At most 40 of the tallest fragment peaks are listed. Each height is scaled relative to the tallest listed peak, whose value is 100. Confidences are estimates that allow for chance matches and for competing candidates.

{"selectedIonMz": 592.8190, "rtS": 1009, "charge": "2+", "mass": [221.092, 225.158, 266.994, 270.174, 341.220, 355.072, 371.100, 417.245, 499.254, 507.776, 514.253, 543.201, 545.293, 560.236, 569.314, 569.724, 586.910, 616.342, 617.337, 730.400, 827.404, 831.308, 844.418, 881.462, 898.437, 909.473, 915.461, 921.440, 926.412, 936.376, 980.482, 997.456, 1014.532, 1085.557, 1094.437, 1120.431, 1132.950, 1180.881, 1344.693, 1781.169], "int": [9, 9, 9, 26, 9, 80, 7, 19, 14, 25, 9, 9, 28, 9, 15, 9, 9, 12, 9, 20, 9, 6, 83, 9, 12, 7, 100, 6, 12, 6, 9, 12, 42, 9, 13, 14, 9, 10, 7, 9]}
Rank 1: VAVANNAQLER
Assignment confidence: secure, 99%
Other possibilities: none close
Chemical formula: C49H85N17O17; Mass error: -6.3 ppm; Share of listed intensity explained: 61%; Bonds covered: 9 of 10; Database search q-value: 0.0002; Observed mass: 1183.623 Da
What each peak is:
mz,ion
270.174,b3
341.220,b4
417.245,y3
499.254,y9-NH3 2+
507.776,y9 2+
545.293,y4
569.314,b6
616.342,y5
617.337,y5 isotope
730.400,y6
827.404,y7-NH3
844.418,y7
881.462,b9
898.437,y8-NH3
915.461,y8
1014.532,y9
1085.557,y10

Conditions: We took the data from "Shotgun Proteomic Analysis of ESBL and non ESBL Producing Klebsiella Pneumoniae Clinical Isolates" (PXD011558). The sample derives from Klebsiella pneumoniae subsp. pneumoniae KP5-1. For digestion, trypsin was used. Spectra from TripleTOF 5600.